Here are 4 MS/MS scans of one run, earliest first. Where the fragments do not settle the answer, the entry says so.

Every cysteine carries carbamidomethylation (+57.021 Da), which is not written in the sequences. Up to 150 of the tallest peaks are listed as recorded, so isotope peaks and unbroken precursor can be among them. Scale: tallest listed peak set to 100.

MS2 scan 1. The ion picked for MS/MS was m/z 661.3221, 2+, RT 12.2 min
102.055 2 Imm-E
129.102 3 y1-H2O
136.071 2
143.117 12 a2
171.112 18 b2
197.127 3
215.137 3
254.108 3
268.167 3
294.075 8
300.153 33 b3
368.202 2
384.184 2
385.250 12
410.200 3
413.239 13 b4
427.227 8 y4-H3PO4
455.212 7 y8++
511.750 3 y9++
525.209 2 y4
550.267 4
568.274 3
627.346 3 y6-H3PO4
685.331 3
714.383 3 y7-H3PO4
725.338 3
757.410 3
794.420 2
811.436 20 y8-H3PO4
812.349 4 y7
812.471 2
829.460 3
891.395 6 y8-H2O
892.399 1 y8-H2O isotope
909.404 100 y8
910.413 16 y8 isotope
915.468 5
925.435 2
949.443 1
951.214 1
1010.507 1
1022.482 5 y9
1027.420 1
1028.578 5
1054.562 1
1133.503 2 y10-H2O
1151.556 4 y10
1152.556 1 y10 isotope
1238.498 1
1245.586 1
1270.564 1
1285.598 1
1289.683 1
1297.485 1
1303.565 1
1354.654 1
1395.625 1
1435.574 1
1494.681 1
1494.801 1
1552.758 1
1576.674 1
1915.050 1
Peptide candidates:
1. AVEIPSSINS[+79.9663]PK, 0.98
Mods: phosphorylation on S10
Calculated mass: 1320.6326 Da
Cleavages seen: 5 of 11
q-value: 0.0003
Neutral mass: 1320.630 Da

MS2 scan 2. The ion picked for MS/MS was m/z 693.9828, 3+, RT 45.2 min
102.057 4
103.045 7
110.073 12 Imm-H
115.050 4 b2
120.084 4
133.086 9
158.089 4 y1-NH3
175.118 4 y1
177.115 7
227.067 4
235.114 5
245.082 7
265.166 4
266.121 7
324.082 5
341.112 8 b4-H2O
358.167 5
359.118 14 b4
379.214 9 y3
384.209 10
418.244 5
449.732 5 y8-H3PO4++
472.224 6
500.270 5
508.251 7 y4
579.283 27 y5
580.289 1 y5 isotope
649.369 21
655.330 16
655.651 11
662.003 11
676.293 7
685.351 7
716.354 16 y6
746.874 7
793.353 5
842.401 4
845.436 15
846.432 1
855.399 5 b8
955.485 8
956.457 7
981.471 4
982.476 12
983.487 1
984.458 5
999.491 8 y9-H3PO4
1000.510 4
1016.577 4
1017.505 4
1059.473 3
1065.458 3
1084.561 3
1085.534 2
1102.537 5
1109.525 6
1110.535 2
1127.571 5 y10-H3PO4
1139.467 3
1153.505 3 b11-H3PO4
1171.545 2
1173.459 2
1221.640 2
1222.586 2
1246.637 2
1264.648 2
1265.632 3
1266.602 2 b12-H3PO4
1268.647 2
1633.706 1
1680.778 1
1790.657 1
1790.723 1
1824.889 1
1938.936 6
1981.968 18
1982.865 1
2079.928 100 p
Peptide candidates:
1. GGEDLFVHQTS[+79.9663]IHAEGFR, 0.90
2. GGEDLFVHQT[+79.9663]SIHAEGFR, 0.10
Mods: phosphorylation on S11
Calculated mass: 2078.9211 Da
Cleavages seen: 8 of 17
Neutral mass: 2078.927 Da

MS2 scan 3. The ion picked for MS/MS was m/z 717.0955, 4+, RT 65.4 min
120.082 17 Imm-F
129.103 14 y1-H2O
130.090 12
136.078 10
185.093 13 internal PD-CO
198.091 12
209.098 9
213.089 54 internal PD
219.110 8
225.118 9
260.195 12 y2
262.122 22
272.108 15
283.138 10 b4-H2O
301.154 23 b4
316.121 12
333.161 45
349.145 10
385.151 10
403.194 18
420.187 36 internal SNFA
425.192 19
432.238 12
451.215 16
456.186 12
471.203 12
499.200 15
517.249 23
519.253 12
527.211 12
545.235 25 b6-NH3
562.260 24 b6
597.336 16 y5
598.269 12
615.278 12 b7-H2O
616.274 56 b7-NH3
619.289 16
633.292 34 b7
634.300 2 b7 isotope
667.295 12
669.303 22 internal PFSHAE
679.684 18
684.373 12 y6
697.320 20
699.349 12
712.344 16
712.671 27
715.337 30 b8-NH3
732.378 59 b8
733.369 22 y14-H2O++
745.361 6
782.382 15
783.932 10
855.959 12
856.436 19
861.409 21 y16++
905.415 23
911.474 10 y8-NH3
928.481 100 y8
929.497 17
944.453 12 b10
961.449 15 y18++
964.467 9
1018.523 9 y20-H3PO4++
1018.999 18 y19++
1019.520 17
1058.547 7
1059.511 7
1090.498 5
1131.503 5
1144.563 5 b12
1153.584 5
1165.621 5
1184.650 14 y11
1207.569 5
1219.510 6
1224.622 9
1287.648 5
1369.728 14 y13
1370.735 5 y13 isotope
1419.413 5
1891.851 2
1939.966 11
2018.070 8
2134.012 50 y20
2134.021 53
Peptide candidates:
1. GGVSNFAVPDLSGT[+79.9663]NGQGAKPFSHAEIK, 0.80
2. GGVSNFAVPDLS[+79.9663]GTNGQGAKPFSHAEIK, 0.10
Neutral mass: 2864.353 Da

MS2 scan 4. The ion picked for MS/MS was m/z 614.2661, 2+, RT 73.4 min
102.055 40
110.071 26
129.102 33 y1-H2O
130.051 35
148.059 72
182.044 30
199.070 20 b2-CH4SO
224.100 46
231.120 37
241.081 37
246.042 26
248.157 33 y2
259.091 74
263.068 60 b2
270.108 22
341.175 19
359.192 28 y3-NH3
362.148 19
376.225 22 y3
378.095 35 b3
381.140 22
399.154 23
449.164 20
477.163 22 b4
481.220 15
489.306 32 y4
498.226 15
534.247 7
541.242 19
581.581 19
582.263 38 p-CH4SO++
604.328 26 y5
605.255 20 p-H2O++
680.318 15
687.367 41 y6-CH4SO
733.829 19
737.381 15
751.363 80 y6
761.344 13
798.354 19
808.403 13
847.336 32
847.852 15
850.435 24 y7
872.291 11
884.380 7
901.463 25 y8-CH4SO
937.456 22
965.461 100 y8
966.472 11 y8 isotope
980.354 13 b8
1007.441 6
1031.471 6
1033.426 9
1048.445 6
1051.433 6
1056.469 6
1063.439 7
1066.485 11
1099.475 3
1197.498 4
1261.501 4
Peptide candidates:
1. DM[+15.9949]DVM[+15.9949]DLQTK, 0.99
Mods: oxidation on M2 and oxidation on M5
Calculated mass: 1226.5159 Da
Cleavages seen: 7 of 9
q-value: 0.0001
Neutral mass: 1226.518 Da

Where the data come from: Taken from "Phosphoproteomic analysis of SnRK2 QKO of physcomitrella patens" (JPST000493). Enzyme used for proteolysis: trypsin. Mass spectrometer used: TripleTOF 5600.